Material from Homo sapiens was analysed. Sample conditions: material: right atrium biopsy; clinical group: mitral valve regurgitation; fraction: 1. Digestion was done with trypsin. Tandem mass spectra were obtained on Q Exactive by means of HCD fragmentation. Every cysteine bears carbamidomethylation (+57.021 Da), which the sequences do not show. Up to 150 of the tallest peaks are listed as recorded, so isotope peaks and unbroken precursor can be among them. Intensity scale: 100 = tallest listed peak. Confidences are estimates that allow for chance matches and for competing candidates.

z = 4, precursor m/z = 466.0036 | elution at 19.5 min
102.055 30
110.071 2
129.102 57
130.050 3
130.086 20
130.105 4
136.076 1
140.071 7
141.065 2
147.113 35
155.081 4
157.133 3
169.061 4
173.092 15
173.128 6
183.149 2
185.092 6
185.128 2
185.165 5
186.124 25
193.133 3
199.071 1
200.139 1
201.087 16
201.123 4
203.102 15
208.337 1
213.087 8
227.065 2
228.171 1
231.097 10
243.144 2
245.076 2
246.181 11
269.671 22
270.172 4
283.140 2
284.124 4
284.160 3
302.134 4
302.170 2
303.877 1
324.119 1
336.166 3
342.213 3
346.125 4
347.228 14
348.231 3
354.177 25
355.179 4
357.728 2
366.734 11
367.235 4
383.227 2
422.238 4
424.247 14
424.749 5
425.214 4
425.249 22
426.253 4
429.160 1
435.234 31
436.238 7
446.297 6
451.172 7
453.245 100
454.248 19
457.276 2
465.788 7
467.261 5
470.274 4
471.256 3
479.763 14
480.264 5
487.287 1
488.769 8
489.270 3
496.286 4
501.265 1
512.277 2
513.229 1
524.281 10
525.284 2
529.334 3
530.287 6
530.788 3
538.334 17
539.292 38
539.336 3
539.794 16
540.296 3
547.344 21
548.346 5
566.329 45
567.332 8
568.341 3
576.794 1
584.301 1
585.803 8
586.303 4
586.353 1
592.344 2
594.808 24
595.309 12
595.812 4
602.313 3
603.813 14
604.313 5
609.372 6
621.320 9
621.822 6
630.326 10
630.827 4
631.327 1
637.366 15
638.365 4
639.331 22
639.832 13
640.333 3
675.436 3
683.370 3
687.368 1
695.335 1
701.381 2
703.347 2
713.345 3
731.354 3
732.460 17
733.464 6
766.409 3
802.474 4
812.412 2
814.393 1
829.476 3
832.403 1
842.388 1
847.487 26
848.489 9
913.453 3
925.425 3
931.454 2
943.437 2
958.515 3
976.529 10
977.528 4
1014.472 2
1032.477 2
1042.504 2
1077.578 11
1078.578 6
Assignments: 147.11 = y1; 246.18 = y2; 347.23 = y3; 446.30 = y4; 547.34 = y5; 675.44 = y6; 732.46 = y7; 366.73 = y7^2; 847.49 = y8; 424.25 = y8^2; 976.53 = y9; 488.77 = y9^2; 1077.58 = y10; 539.29 = y10^2; 603.81 = y11^2; 639.33 = y12^2; 471.26 = b5; 129.10 = y1-18; 130.09 = y1-17; 228.17 = y2-18; 529.33 = y5-18; 357.73 = y7-18^2; 829.48 = y8-18; 958.52 = y9-18; 479.76 = y9-18^2; 530.29 = y10-18^2; 594.81 = y11-18^2; 630.33 = y12-18^2; 169.06 = b2-18; 354.18 = b4-18; 453.25 = b5-18; 566.33 = b6-18; 284.16 = b6-17^2; 637.37 = b7-18; 766.41 = b8-18; 102.06 = a1; 157.13 = int(IA-28); 173.09 = int(AE-28); 173.13 = int(TV-28); 185.13 = int(IA); 186.12 = int(GK); 201.09 = int(AE); 201.12 = int(TV); 203.10 = int(ET-28); 213.09 = int(ET-18); 227.07 = int(EN(deam)-18); 231.10 = int(ET); 243.14 = int(GGK); 245.08 = int(EN(deam)); 284.12 = int(AET-18); 302.13 = int(AET); 302.17 = int(TVT); 342.21 = int(GGKV); 346.13 = int(TEN(deam)); 130.11 = y1-18 iso1; 348.23 = y3 iso1; 355.18 = b4-18 iso1; 367.24 = y7^2 iso1; 424.75 = y8^2 iso1; 454.25 = b5-18 iso1; 480.26 = y9-18^2 iso1; 489.27 = y9^2 iso1; 530.79 = y10-18^2 iso1; 539.79 = y10^2 iso1; 540.30 = y10^2 iso2; 548.35 = y5 iso1; 567.33 = b6-18 iso1; 595.31 = y11-18^2 iso1; 595.81 = y11-18^2 iso2; 604.31 = y11^2 iso1; 630.83 = y12-18^2 iso1; 631.33 = y12-18^2 iso2; 638.37 = b7-18 iso1; 639.83 = y12^2 iso1; 640.33 = y12^2 iso2; 733.46 = y7 iso1; 848.49 = y8 iso1; 977.53 = y9 iso1; 1078.58 = y10 iso1
Sequence: EGGKVIAETEN(deam)GKTVTVK
How sure: very strong
Other possibilities: none in contention
Chemical formula: C79H137N21O30 | Cleavages seen: 13 of 17 | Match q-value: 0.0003 | Precursor neutral mass: 1859.985 Da | Order not fixed by the main ion series: E1-V5